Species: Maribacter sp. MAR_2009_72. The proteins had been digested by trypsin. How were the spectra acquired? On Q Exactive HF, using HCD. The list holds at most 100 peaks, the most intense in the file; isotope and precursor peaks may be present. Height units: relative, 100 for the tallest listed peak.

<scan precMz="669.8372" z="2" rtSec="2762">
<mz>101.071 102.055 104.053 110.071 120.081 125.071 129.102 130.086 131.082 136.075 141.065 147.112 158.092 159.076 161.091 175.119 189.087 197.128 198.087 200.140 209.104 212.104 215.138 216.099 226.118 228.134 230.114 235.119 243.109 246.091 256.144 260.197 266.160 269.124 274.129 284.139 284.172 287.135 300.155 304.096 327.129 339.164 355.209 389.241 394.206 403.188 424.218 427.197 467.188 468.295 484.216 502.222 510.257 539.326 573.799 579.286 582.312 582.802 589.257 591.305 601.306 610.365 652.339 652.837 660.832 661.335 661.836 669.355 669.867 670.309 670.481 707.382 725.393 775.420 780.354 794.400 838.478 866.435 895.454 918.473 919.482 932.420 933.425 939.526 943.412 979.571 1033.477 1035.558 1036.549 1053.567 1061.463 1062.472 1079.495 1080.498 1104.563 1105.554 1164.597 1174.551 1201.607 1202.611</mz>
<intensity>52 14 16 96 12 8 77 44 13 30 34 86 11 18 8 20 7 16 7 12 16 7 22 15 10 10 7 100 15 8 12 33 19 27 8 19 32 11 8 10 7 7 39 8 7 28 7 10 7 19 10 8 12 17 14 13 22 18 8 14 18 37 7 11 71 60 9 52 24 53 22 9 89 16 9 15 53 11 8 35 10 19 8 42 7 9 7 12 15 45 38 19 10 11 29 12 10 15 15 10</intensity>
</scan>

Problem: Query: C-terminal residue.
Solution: Lysine, written K.

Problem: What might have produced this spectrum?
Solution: HPWE(+14.02)ALSDEIK - probable, 90%

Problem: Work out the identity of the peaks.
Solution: 102.055 imm(E), 110.071 imm(H), 129.102 y1-H2O, 130.086 y1-NH3, 147.112 y1, 235.119 b2, 260.197 y2, 389.241 y3, 403.188 b3-H2O, 427.197 int(PWE(+14.02)), 591.305 y5, 601.306 y10²⁺, 660.832 precursor-H2O²⁺, 661.335 precursor-H2O²⁺ iso1, 661.836 precursor-H2O²⁺ iso2, 775.420 y7, 918.473 y8, 919.482 y8 iso1, 932.420 b8-H2O, 933.425 b8-H2O iso1, 1061.463 b9-H2O, 1062.472 b9-H2O iso1, 1079.495 b9, 1080.498 b9 iso1, 1104.563 y9, 1174.551 b10-H2O, 1201.607 y10, 1202.611 y10 iso1